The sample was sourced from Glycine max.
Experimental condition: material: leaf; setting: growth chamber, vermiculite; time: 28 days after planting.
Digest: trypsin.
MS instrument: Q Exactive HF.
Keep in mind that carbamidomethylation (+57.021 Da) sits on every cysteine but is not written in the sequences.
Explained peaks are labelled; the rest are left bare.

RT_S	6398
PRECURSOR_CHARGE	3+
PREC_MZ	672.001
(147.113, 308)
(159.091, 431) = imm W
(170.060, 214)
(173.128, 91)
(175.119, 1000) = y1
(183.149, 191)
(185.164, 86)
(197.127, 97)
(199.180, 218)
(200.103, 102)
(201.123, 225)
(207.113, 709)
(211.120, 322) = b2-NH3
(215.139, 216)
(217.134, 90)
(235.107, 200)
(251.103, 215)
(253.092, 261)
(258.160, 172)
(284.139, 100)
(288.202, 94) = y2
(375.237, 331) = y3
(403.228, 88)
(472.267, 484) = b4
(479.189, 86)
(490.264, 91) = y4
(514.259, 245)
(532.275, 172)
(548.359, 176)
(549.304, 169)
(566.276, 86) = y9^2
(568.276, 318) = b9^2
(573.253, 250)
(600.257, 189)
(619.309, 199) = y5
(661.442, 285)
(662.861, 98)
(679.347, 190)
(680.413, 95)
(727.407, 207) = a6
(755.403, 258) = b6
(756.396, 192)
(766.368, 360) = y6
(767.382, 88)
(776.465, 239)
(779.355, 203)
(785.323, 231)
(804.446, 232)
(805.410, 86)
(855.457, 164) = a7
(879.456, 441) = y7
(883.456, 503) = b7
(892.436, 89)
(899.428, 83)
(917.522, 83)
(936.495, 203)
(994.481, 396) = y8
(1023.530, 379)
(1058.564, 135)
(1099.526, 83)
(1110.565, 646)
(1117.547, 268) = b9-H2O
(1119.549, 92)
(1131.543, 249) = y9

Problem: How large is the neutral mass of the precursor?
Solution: Neutral mass: 2012.981 Da; formula: (m/z − 1.00728) × 3.

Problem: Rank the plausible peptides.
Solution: ARPFPWQHDLFEDSLR - very high, 99%

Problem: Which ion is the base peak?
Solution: The peak at m/z 175.119 comes from y1, that is, the last residue (R), charge 1+.

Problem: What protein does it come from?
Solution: RRM domain-containing protein (LOC100801491, K7MPS9), residues 89 to 104; the same sequence is also encoded elsewhere (other genes: 1).